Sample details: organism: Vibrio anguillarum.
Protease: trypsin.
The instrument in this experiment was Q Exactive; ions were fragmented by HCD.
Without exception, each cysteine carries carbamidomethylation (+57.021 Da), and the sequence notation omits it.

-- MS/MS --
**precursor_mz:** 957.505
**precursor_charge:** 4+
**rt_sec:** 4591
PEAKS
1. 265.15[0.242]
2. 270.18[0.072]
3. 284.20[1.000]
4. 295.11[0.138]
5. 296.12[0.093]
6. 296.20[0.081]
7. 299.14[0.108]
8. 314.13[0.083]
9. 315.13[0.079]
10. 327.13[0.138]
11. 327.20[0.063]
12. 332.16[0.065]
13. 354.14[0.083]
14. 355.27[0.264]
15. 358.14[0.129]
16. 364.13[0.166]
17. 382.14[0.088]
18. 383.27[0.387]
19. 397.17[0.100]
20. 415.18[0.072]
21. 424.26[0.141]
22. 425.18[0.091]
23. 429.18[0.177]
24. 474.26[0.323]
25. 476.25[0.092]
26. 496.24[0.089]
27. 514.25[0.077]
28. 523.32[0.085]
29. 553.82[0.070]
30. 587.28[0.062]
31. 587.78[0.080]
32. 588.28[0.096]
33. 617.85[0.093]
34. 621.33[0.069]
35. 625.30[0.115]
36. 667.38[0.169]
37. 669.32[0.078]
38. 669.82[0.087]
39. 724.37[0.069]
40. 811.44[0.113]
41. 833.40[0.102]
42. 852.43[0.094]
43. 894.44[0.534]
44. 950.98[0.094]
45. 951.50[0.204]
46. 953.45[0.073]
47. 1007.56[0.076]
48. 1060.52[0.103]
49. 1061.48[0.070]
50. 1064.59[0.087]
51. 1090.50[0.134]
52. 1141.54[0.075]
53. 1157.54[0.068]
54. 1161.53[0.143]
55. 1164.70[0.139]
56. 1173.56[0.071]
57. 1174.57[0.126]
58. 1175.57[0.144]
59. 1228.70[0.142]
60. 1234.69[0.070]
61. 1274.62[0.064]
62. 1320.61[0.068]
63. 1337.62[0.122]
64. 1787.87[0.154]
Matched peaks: 474.26: y4+; 621.33: y5+; 953.45: y8+; 1090.50: y9+; 1161.53: y10+; 1274.62: y11+; 1787.87: y16+; 894.44: y16++; 950.98: y17++; 1141.54: y20++; 284.20: b3+; 383.27: b4+; 811.44: b8+; 1007.56: b10+; 1234.69: b12+; 355.27: a4+; 270.18: internal AVV; 296.12: internal PSE-H2O; 296.20: internal VVP; 314.13: internal PSE; 327.20: internal VVQ; 332.16: internal SML; 358.14: internal PEM; 364.13: internal YSM-H2O; 382.14: internal YSM; 415.18: internal PSET; 424.26: internal PVVQ; 429.18: internal PEMA; 514.25: internal PSETV; 523.32: internal PVVQV; 625.30: internal PEMAPV
Peptide call: LAVVPEMAPVVQVLVYSMLPSETVIAHSMNFPTEK
Posterior probability: 0.90
Theoretical neutral mass: 3825.9759 Da
Matched intensity: 59%
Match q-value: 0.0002
Observed mass: 3825.991 Da
Stretches of unproven order: L1-V3, P5-A8, P9-V10, V11-Q12, V13-V15, Y16-M18, P20-V24, S28-N30, P32-K35